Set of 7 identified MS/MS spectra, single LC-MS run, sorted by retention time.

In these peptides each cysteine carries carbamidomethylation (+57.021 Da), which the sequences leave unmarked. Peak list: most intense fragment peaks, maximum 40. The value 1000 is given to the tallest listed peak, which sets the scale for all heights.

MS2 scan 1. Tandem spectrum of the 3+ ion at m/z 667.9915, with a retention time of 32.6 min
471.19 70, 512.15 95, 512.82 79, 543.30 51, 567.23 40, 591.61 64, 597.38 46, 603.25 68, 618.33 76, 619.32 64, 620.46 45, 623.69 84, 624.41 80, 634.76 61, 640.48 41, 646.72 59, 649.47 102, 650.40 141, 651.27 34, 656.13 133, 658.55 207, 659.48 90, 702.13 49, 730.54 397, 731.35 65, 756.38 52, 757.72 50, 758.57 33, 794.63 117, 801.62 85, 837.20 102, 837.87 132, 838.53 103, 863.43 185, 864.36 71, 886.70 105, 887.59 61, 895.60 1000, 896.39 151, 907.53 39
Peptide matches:
  LVDSQGRPPGVM[Oxidation]GM[Oxidation]WPSR | 90%
Mass error: -1.7 ppm
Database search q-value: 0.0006
Species: Chlamydomonas reinhardtii
Measured neutral mass: 2000.953 Da
Peaks accounted for: b5+ (543.30), y11++ (623.69), b13++ (656.13), y13++ (730.54), b7+ (756.38), y14++ (794.63), y15++ (837.87), y16++ (895.60)

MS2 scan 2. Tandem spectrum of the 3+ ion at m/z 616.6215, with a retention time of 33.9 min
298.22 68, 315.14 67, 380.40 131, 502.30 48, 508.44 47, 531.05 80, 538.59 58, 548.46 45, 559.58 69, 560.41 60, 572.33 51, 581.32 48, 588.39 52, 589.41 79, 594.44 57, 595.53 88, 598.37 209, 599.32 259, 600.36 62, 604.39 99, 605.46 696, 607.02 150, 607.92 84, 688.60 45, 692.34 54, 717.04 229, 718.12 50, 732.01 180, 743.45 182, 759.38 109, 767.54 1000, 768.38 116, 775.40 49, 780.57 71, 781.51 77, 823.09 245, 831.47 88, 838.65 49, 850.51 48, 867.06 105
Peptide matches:
  WQAGMSIAEDPEEEKK | 90%
Mass error: +1.0 ppm
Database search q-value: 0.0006
Species: Chlamydomonas reinhardtii
Measured neutral mass: 1846.843 Da
Peaks accounted for: b2-NH3+ (298.22), b2+ (315.14), y6++ (380.40), y8++ (502.30), y13++ (732.01), y6+ (759.38), y14++ (767.54), y15++ (831.47)

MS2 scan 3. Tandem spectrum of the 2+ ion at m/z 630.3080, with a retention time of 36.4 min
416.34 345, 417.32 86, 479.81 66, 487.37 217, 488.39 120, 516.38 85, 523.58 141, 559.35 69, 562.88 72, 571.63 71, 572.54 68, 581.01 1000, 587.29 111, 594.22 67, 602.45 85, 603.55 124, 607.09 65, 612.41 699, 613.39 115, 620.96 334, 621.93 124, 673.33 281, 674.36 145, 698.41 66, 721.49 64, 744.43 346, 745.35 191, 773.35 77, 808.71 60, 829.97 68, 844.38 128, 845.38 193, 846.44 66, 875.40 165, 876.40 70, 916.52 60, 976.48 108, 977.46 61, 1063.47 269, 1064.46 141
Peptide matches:
  VPSTMAWAPGDK | 99%
Mass error: -0.1 ppm
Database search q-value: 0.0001
Measured neutral mass: 1258.601 Da
Peaks accounted for: y4+ (416.34), y4+ M+1 (417.32), y9-H2O++ (479.81), y5+ (487.37), b5+ (516.38), a6+ (559.35), y11++ (581.01), b6+ (587.29), prec-H2O++ (620.96), y6+ (673.33), y6+ M+1 (674.36), y7+ (744.43), y7+ M+1 (745.35), b7+ (773.35), b8+ (844.38), y8+ (875.40), y8+ M+1 (876.40), y9+ (976.48), y9+ M+1 (977.46), y10+ (1063.47), y10+ M+1 (1064.46)

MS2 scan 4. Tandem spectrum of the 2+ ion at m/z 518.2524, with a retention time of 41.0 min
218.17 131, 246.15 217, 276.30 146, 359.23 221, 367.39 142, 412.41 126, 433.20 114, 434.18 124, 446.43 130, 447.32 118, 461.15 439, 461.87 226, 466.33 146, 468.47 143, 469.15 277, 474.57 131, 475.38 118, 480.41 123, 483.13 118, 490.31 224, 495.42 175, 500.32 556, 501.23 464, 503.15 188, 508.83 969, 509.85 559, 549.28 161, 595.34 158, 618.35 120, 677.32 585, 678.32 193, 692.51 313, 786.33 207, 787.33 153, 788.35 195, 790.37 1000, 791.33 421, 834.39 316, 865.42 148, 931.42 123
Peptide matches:
  NMLQDMGVK | 99%
Mass error: +1.3 ppm
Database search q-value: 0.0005
Species: Chlamydomonas reinhardtii
Measured neutral mass: 1034.490 Da
Peaks accounted for: b2+ or y2+ (246.15), b3+ (359.23), y4+ (434.18), y8++ (461.15), b4-H2O+ (469.15), prec-H2O++ (508.83), y5+ (549.28), y6+ (677.32), y6+ M+1 (678.32), y7+ or b7+ (790.37)

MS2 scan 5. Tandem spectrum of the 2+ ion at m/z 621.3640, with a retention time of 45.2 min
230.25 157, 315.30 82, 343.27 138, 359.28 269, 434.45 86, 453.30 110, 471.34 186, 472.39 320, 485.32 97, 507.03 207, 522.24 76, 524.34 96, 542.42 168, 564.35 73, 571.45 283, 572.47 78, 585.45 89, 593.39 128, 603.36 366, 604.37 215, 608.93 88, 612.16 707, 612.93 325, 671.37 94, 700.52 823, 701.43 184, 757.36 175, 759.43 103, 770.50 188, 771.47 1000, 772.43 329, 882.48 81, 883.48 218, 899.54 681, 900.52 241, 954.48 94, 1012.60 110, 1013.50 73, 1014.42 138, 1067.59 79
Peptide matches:
  TGALQAEVIALR | 99%
Mass error: -0.4 ppm
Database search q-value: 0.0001
Species: Chlamydomonas reinhardtii
Measured neutral mass: 1240.713 Da
Peaks accounted for: b3+ (230.25), a4+ (315.30), b4+ (343.27), y3+ (359.28), b5-H2O+ (453.30), b5+ (471.34), y4+ (472.39), y9++ (507.03), b6-H2O+ (524.34), b6+ or y10++ (542.42), y5+ (571.45), y5+ M+1 (572.47), prec-H2O++ (612.16), b7+ (671.37), y6+ (700.52), y6+ M+1 (701.43), b8+ (770.50), y7+ (771.47), y7+ M+1 (772.43), y8-NH3+ (882.48), b9+ (883.48), y8+ (899.54), y8+ M+1 (900.52), b10+ (954.48), y9+ (1012.60), y9+ M+1 (1013.50), b11+ (1067.59)

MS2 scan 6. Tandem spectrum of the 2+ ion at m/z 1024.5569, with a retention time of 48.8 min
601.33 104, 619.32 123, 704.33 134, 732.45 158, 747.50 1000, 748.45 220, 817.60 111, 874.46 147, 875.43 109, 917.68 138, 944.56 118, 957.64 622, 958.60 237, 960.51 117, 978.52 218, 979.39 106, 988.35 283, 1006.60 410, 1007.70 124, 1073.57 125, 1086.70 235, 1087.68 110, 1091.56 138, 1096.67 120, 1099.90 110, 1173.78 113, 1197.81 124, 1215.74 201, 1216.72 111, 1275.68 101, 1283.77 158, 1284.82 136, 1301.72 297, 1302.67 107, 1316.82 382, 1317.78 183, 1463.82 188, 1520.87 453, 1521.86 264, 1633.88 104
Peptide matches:
  TLAEIGFTEEPIPPHVAVK | 99%
Mass error: +0.1 ppm
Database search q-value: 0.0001
Species: Chlamydomonas reinhardtii
Measured neutral mass: 2047.099 Da
Peaks accounted for: b7+ (732.45), y7+ (747.50), y7+ M+1 (748.45), y15++ (817.60), y17++ (917.68), b9-H2O+ (944.56), y9+ (957.64), y9+ M+1 (958.60), b10-H2O+ (1073.57), y10+ (1086.70), y10+ M+1 (1087.68), b10+ (1091.56), y11-H2O+ (1197.81), y11+ (1215.74), y11+ M+1 (1216.72), b12-H2O+ (1283.77), b12-H2O+ M+1 (1284.82), b12+ (1301.72), b12+ M+1 (1302.67), y12+ (1316.82), y12+ M+1 (1317.78), y13+ (1463.82), y14+ (1520.87), y14+ M+1 (1521.86), y15+ (1633.88)

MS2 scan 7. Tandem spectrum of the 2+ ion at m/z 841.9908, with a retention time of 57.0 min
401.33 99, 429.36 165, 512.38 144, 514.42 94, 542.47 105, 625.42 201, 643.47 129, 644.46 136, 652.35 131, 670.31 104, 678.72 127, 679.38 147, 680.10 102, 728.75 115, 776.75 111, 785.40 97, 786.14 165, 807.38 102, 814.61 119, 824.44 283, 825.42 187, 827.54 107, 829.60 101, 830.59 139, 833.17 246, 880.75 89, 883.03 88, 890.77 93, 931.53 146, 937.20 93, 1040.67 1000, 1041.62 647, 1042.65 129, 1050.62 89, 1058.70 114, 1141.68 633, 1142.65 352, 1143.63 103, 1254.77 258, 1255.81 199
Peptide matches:
  LPAFLTPEAVGVLVEK | 90%
Mass error: +0.9 ppm
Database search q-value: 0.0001
Species: Chlamydomonas reinhardtii
Measured neutral mass: 1681.967 Da
Peaks accounted for: a4+ (401.33), b4+ (429.36), a5+ (514.42), b5+ (542.47), b6-H2O+ (625.42), b6+ (643.47), y6+ (644.46), y8+ (814.61), prec-H2O++ (833.17), y10+ (1040.67), y10+ M+1 (1041.62), y11+ (1141.68), y11+ M+1 (1142.65), y12+ (1254.77), y12+ M+1 (1255.81)

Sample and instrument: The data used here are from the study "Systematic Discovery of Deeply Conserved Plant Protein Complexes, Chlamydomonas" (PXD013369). This one is from Chlamydomonas reinhardtii. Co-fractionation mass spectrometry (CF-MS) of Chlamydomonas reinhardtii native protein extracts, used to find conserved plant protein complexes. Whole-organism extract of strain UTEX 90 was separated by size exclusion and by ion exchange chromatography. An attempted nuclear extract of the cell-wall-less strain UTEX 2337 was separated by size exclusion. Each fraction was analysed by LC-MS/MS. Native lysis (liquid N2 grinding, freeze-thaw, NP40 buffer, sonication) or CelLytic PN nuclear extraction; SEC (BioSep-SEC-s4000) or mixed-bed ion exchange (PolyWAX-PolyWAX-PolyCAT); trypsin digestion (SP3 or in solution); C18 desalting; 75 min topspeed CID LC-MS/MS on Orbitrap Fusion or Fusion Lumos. The proteins had been digested by trypsin. Fragmented by CID. MS2 resolution: low (0.5 m/z tolerance).